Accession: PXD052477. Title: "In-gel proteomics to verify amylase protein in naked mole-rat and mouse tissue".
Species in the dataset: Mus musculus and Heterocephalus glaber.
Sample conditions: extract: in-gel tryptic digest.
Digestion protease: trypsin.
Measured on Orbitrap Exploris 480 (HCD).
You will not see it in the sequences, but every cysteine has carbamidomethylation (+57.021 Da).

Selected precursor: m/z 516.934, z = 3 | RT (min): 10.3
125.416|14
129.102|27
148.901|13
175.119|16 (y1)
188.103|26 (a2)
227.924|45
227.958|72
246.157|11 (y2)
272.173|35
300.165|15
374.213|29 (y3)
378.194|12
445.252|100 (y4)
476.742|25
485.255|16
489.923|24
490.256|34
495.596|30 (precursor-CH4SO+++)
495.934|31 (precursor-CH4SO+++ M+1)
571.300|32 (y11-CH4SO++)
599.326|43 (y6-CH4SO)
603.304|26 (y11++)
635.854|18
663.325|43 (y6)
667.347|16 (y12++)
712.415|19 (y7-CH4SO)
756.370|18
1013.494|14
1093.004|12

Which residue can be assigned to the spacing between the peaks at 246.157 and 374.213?
The match is glutamine (Q): gap 128.056, residue mass 128.059.

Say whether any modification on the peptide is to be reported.
Yes, this peptide has oxidation on M9.

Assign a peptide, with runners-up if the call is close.
NTKKEGDLM[Oxidation]AAQAR (99%)

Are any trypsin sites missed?
Cleavage did not occur after K3 and K4; the total is 2.

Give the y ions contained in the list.
y1, y2, y3, y4, y6, y11 and y12.

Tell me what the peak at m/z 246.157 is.
The ion observed at m/z 246.157 is y2. It represents the last 2 residues (AR), charge 1+.